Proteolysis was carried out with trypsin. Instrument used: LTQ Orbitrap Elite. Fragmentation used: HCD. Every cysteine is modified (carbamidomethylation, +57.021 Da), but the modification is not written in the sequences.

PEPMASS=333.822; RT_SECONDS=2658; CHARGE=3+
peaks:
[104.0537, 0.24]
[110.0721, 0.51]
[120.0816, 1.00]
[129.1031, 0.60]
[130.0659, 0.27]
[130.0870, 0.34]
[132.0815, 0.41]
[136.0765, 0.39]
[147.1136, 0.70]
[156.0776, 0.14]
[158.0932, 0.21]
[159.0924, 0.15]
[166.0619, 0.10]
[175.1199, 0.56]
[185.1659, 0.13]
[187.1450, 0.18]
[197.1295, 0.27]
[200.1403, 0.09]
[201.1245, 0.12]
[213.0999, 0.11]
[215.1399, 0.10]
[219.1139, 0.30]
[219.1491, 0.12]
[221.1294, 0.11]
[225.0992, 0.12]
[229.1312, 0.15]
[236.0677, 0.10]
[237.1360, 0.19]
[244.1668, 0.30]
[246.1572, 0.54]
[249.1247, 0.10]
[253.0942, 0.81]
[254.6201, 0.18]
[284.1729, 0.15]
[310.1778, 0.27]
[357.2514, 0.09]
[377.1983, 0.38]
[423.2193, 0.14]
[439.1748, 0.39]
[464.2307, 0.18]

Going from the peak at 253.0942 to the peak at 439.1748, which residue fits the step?
A gap of 186.0806 fits tryptophan (W), residue mass 186.0793.

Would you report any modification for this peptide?
The answer is no.

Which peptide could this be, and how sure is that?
{"DHWPSMAR": "99%"}

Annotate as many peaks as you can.
175.12: y1+
246.16: y2+
377.20: y3+
464.23: y4+
253.09: b2+
439.17: b3+
158.09: y1-NH3+
229.13: y2-NH3+
225.10: a2+
104.05: imm M
110.07: imm H
159.09: imm W

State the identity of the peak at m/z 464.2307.
mz=464.2307; ion=y4+; description=the last 4 residues (SMAR), charge 1+

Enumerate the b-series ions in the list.
b2 and b3.

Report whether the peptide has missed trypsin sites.
Zero missed sites.

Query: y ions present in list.
y1, y2, y3 and y4.